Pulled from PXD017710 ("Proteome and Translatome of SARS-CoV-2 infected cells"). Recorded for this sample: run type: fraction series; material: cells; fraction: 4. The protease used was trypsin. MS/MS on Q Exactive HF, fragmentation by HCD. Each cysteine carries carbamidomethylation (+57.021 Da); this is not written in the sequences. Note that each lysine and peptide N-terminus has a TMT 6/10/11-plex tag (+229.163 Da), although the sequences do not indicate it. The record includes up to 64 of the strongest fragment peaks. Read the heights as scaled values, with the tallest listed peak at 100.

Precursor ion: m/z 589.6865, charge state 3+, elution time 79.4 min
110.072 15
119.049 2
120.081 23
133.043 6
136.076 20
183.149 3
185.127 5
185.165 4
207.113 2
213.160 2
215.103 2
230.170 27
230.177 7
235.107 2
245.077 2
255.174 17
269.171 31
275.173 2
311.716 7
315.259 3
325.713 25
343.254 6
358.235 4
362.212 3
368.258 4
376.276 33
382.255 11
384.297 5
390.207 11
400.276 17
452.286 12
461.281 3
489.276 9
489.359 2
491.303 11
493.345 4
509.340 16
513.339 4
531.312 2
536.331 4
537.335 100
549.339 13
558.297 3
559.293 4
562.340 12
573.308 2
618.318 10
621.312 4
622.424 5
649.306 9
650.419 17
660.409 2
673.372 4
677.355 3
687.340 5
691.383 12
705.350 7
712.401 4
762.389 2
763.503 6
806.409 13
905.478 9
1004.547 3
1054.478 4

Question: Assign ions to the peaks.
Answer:
imm H: 110.072
int. LV-CO: 185.165
int. LV: 213.160
int. VD: 215.103
tag ion: 230.170
int. DE: 245.077
b3++: 269.171
a1: 315.259
b4++: 325.713
b1: 343.254
y1: 376.276
b5++: 382.255
b2: 400.276
y2: 491.303
a3: 509.340
b3: 537.335
y3: 562.340
a4: 622.424
b4: 650.419
y4-H2O: 673.372
y4: 691.383
b5: 763.503
y5: 806.409
y6: 905.478
y7: 1004.547

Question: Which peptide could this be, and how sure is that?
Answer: LGHILVVDEADK - 0.99

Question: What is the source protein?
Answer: von Willebrand factor A domain-containing protein 8 (VWA8, A3KMH1), residues 840 to 851.

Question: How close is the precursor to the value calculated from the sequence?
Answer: We calculate m/z 589.6854, so the error is +1.9 ppm.

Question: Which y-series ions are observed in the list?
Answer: y1, y2, y3, y4, y5, y6 and y7.